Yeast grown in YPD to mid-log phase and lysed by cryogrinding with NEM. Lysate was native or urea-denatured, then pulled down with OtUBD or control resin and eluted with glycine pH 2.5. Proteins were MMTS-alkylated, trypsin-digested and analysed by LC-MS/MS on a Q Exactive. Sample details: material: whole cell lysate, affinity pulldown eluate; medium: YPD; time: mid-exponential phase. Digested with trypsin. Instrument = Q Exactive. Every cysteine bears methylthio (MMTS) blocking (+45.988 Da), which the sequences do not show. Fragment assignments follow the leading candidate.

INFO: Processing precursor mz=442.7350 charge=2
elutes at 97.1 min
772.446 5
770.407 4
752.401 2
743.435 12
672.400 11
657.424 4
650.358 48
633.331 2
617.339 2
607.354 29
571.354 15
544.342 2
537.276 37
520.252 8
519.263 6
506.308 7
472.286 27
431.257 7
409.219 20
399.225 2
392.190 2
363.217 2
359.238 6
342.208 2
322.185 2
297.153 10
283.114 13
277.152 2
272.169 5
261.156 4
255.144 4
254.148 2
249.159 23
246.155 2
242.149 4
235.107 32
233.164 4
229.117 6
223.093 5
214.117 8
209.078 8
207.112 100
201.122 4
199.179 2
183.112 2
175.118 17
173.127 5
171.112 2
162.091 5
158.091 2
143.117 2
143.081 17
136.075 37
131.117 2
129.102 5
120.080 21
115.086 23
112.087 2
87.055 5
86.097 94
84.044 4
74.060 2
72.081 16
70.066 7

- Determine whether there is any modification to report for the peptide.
  Modifications to report: none.

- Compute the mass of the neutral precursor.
  883.455 Da, where the mass equals 2 times (m/z − 1.00728).

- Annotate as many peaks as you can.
  a2: 207.112
imm(L/I): 86.097
y5: 650.358
y4: 537.276
b2: 235.107
imm(F): 120.080
y3: 409.219
y1: 175.118
y4-NH3: 520.252
y4-H2O: 519.263
imm(Q-NH3): 84.044
internal LQ: 242.149
y5-NH3: 633.331
y3-NH3: 392.190
imm(R-NH3): 112.087
y2: 322.185
y1-NH3: 158.091

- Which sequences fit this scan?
  SFLQSFR
Posterior probability: 99%
Other candidates: none close

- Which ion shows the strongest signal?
  Ion a2 is the peak at m/z 207.112: the first 2 residues (SF), charge 1+, minus CO.

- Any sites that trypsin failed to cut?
  None were missed.